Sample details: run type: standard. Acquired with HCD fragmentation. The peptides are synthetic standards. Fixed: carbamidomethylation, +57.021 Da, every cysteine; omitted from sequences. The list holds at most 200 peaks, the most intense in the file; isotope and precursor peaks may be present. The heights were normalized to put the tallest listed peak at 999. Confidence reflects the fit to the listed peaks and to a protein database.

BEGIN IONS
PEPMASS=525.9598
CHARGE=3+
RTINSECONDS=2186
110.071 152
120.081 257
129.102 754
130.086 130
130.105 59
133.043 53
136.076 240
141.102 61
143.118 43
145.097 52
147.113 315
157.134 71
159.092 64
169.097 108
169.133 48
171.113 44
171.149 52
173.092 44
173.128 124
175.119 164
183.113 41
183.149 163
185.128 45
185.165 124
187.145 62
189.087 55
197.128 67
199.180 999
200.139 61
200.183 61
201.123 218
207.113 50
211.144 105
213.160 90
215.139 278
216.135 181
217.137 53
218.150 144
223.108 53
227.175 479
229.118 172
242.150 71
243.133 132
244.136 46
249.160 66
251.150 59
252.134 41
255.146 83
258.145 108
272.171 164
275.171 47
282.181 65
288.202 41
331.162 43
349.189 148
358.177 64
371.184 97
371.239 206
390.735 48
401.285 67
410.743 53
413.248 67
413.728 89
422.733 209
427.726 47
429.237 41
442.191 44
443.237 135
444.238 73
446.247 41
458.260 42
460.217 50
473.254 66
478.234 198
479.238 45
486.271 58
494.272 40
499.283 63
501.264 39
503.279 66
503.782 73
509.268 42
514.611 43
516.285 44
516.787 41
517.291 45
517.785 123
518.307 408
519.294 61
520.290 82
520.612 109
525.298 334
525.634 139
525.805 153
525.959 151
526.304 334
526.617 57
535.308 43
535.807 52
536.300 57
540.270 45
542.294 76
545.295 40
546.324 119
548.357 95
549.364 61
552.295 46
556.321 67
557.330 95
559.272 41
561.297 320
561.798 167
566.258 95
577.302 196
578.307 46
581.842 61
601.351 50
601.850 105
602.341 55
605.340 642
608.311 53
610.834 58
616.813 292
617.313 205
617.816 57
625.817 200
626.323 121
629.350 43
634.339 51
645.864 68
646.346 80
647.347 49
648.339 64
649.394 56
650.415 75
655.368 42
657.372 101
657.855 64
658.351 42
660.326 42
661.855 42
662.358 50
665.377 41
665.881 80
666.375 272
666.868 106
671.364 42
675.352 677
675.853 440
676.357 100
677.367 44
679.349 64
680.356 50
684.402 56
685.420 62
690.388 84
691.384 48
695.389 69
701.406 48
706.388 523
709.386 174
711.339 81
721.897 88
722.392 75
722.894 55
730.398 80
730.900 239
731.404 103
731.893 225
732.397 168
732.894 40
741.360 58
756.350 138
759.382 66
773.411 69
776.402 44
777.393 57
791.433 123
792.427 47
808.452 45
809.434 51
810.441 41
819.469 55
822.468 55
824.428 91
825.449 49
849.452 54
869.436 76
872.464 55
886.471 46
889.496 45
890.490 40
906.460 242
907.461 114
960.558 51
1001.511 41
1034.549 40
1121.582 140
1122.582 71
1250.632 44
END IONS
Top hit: LLVESKDTLVEMAK
ID confidence: 0.99
Modifications: none | Theoretical neutral mass: 1574.8589 Da | Precursor error: -0.9 ppm | Order taken from the database: none
Matched peaks: 129.102 (y1-H2O); 130.086 (y1-NH3); 130.105 (y1-H2O 13C); 147.113 (y1); 185.165 (int(LV-CO)); 187.145 (int(TL-CO)); 197.128 (int(TL-H2O)); 199.180 (a2); 200.139 (y2-H2O); 200.183 (a2 13C); 201.123 (y2-NH3); 213.160 (int(LV)); 215.139 (int(TL)); 216.135 (int(SK)); 217.137 (int(SK) 13C); 218.150 (y2); 227.175 (b2); 229.118 (int(VE)); 331.162 (int(SKD)); 349.189 (y3); 429.237 (int(LVES)); 458.260 (int(KDTL)); 478.234 (y4); 479.238 (y4 13C); 509.268 (y9-NH3++); 517.785 (y9++); 520.290 (precursor-NH3+++); 525.959 (precursor+++); 552.295 (y10-H2O++); 561.297 (y10++); 561.798 (y10++ 13C); 577.302 (y5); 578.307 (y5 13C); 605.340 (b11-H2O++); 616.813 (y11-H2O++); 617.313 (y11-H2O++ 13C); 617.816 (y11-H2O++ 13C2); 625.817 (y11++); 626.323 (y11++ 13C); 675.352 (y12++); 675.853 (y12++ 13C); 676.357 (y12++ 13C2); 690.388 (y6); 731.893 (y13++); 732.397 (y13++ 13C); 732.894 (y13++ 13C2); 791.433 (y7); 906.460 (y8); 907.461 (y8 13C); 1034.549 (y9); 1121.582 (y10); 1122.582 (y10 13C); 1250.632 (y11)